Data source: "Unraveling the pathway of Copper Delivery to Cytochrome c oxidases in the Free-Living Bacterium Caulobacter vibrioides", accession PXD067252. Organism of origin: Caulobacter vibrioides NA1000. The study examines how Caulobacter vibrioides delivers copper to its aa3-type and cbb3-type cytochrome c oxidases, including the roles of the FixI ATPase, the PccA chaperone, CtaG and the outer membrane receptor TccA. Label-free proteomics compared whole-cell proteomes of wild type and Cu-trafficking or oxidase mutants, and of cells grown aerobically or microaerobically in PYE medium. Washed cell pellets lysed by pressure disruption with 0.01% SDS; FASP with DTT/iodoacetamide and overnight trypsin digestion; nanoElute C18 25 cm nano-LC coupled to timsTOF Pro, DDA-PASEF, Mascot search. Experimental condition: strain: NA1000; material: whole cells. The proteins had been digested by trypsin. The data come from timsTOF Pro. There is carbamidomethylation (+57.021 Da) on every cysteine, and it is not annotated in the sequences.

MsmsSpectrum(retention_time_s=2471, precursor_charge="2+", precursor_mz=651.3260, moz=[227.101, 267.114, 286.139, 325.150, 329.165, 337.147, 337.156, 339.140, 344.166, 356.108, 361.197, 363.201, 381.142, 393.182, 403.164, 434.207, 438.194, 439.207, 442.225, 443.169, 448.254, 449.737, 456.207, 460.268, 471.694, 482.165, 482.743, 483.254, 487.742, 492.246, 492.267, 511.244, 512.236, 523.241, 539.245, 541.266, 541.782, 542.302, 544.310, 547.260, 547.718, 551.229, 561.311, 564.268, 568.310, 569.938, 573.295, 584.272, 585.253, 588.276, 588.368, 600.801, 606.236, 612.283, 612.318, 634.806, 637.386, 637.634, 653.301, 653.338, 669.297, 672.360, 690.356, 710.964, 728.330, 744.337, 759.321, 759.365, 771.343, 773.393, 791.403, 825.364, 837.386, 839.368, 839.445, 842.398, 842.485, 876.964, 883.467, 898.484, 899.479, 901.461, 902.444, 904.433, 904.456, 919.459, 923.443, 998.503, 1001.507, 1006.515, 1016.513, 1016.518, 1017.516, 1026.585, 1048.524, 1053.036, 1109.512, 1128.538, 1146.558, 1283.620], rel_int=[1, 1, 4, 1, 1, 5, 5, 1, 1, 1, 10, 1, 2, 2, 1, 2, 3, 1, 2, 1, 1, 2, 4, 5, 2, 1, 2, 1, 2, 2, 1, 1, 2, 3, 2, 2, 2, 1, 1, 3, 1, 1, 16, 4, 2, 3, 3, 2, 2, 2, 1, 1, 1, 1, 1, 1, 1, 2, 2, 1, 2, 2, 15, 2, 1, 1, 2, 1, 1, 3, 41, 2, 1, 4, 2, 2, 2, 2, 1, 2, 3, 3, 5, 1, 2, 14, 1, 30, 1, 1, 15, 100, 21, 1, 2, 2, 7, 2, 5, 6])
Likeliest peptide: GVEPQTETVWR
Probability: 0.99
Modifications: none
Molecular formula: C57H88N16O19
Mass error: -2.9 ppm
Protein: Elongation factor G (fusA, B8H414)
Protein positions: 111-121
Peak assignments: 361.197: y2; 460.268: y3; 561.311: y4; 690.356: y5; 791.403: y6; 919.459: y7; 1016.518: y8; 286.139: b3; 511.244: b5; 842.398: b8; 344.166: y2-NH3; 773.393: y6-H2O; 901.461: y7-H2O; 902.444: y7-NH3; 998.503: y8-H2O; 1128.538: y9-NH3; 564.268: y9-H2O(2+); 825.364: b8-NH3; 923.443: b9-H2O; 1109.512: b10-H2O; 483.254: a5; 227.101: internal-EP; 456.207: internal-EPQT; 1017.516: y8 M+1